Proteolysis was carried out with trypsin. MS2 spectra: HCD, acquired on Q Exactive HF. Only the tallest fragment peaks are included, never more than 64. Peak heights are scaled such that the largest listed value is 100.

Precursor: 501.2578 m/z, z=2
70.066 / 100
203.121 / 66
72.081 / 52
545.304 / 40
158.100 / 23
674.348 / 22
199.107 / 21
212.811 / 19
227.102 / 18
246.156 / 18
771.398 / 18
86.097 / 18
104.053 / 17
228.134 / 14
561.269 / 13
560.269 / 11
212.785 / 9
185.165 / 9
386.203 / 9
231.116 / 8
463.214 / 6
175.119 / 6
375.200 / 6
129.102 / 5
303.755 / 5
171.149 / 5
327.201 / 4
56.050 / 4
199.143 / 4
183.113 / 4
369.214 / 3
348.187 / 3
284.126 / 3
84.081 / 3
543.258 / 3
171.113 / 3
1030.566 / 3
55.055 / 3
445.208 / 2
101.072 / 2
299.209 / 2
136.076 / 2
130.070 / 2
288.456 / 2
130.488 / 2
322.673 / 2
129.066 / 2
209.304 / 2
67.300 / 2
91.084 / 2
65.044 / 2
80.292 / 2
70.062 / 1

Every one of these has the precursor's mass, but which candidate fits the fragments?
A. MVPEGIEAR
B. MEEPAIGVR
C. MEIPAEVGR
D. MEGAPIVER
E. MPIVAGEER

A

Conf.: high, 99%
Annotated peaks: 70.066 -> imm. P, 203.121 -> a2, 72.081 -> imm. V, 545.304 -> y5, 674.348 -> y6, 199.107 -> internal PE-28, 227.102 -> internal PE, 246.156 -> y2, 771.398 -> y7, 86.097 -> imm. L/I, 104.053 -> imm. M, 386.203 -> y7^2, 231.116 -> b2, 175.119 -> y1, 375.200 -> y3, 284.126 -> internal PEG, 171.113 -> internal GI